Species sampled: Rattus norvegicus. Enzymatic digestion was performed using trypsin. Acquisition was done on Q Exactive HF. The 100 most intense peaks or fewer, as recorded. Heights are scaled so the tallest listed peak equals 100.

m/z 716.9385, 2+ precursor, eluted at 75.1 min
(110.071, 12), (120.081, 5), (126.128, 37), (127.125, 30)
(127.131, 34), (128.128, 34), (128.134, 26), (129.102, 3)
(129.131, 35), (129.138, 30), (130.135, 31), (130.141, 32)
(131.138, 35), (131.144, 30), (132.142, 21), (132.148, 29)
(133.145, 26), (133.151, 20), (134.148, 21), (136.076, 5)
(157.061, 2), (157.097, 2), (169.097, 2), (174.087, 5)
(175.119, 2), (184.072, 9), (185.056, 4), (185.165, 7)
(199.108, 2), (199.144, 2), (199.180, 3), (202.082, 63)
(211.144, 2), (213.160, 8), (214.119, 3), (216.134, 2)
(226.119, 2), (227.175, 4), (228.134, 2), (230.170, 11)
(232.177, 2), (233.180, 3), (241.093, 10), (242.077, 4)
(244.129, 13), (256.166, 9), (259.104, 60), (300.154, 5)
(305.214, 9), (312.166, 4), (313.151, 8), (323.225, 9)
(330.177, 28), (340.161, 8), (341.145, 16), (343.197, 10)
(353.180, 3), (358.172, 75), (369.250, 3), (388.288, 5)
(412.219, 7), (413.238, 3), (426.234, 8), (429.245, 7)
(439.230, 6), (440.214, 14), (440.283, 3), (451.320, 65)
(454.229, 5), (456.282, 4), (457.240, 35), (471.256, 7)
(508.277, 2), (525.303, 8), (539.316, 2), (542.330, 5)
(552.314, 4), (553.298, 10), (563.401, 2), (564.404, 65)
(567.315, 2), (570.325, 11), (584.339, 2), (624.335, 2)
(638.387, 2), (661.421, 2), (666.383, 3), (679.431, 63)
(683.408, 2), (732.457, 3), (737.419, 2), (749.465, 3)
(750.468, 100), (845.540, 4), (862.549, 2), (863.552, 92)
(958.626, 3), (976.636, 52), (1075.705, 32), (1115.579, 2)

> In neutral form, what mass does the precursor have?
1431.862 Da; that is (m/z − 1.00728) times 2.

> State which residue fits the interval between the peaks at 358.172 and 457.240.
The gap comes to 99.068. The residue that fits is valine (V), residue mass 99.068.

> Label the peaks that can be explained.
451.320 is y_1 +K[+304.2071], 564.404 is y_2 +L, 679.431 is y_3 +D, 750.468 is y_4 +A, 863.552 is y_5 +L, 976.636 is y_6 +I, 1075.705 is y_7 +V, 202.082 is b_2 +NS, 259.104 is b_3 +G, 358.172 is b_4 +V, 457.240 is b_5 +V, 570.325 is b_6 +I, 683.408 is b_7 +L, 661.421 is y_3-H2O, 732.457 is y_4-H2O, 845.540 is y_5-H2O, 958.626 is y_6-H2O, 184.072 is b_2-H2O, 185.056 is b_2-NH3, 241.093 is b_3-H2O, 242.077 is b_3-NH3, 340.161 is b_4-H2O, 341.145 is b_4-NH3, 439.230 is b_5-H2O, 440.214 is b_5-NH3, 552.314 is b_6-H2O, 553.298 is b_6-NH3, 666.383 is b_7-NH3, 737.419 is b_8-NH3, 174.087 is a_2, 330.177 is a_4, 429.245 is a_5, 542.330 is a_6, 129.102 is int(GV-CO), 157.097 is int(GV), 185.165 is int(VI-CO), 199.144 is int(VV), 199.180 is int(IL-CO), 213.160 is int(VI), 226.119 is int(SGV-H2O), 227.175 is int(IL), 244.129 is int(SGV), 256.166 is int(GVV), 300.154 is int(LAD), 343.197 is int(SGVV), 369.250 is int(GVVI), 413.238 is int(ILAD), 305.214 is intact tag, 126.128 is tag reporter, 127.125 is tag reporter, 127.131 is tag reporter, 128.128 is tag reporter, 128.134 is tag reporter, 129.131 is tag reporter, 129.138 is tag reporter, 130.135 is tag reporter, 130.141 is tag reporter, 131.138 is tag reporter, 131.144 is tag reporter, 132.142 is tag reporter, 132.148 is tag reporter, 133.145 is tag reporter, 133.151 is tag reporter, 134.148 is tag reporter

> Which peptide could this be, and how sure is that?
NSGVVILADLK[+304.2071] [99%]

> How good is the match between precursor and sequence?
theoretical_mz=716.9384; error=+0.2 ppm.

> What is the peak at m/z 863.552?
At m/z 863.552 the ion is y_5, which denotes the last 5 residues (LADLK), charge 1+.

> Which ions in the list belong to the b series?
b2, b3, b4, b5, b6 and b7.

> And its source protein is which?
Copine-7 (Cpne7, H1UBN0), residues 277 to 287.